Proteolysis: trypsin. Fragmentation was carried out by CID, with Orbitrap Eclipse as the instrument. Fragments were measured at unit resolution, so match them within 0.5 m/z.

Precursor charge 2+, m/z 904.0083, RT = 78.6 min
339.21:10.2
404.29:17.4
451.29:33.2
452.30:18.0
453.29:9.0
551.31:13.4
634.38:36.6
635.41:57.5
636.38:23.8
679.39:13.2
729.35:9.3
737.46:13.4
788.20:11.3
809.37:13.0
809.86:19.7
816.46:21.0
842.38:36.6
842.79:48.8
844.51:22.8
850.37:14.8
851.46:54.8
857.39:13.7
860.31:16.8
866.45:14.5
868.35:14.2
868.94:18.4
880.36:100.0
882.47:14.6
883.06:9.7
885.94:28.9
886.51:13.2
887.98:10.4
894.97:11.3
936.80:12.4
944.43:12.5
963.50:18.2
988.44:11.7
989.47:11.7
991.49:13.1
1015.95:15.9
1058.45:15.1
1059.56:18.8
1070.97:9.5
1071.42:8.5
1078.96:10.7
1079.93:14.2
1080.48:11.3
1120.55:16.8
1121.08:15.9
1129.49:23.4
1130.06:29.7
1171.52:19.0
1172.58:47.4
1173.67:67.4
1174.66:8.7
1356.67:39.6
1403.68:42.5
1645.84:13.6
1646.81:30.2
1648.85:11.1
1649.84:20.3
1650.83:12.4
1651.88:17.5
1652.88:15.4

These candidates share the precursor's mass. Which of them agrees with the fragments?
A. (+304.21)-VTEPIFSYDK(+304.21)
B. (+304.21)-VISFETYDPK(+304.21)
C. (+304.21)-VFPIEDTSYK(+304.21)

Select A ((+304.21)-VTEPIFSYDK(+304.21)). b and y ions that find a matching peak: 12 for A, 5 for B and 5 for C.

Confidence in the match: very strong, 99%
Labelled peaks:
m/z 404.29: b1
m/z 451.29: y1
m/z 634.38: b3
m/z 729.35: y3
m/z 816.46: y4
m/z 844.51: b5
m/z 894.97: precursor-H2O(2+)
m/z 963.50: y5
m/z 991.49: b6
m/z 1059.56: y6-NH3
m/z 1173.67: y7
m/z 1174.66: y7+i
m/z 1356.67: b9
m/z 1403.68: y9